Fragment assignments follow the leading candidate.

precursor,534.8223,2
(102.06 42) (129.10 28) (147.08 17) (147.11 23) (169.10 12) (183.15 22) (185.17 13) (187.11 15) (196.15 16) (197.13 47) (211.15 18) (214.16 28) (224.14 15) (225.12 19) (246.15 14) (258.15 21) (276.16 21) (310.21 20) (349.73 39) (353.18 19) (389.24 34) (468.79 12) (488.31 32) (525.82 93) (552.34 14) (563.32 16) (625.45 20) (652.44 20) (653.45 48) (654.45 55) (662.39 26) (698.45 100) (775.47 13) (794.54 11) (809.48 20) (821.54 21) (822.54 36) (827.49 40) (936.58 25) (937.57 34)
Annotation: E immonium at 102.06, y1-H2O at 129.10, y1 at 147.11, internal PI-CO at 183.15, internal PI at 211.15, a2 at 214.16, b2-H2O at 224.14, b2-NH3 at 225.12, y2-H2O at 258.15, y2 at 276.16, internal PIV at 310.21, y6^2 at 349.73, b3-H2O at 353.18, y3 at 389.24, y4 at 488.31, parent-H2O^2 at 525.82, internal PIVIE at 552.34, b5-H2O at 563.32, b6-H2O at 662.39, y6 at 698.45, b7-H2O at 775.47, y7-H2O at 809.48, y7 at 827.49
Peptide: QLEPIVIEK
Estimated probability: 99%
Error: +6.9 ppm | Explained intensity: 63% | Cleavages seen: 6 of 8 | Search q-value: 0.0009 | Order taken from the database: Q1-L2, P4-I5

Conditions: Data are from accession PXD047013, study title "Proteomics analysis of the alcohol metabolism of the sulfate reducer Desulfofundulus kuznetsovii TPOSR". Sample from Desulfofundulus sp. TPOSR. The sample: strain: TPOSR (DSM 110707); genome: GCF_011393055.1; material: cells; treatment: methanol (20 mM) as electron donor; time: mid-exponential phase. Protein digestion was performed with trypsin. Recorded with HCD fragmentation (instrument: Orbitrap Exploris 480).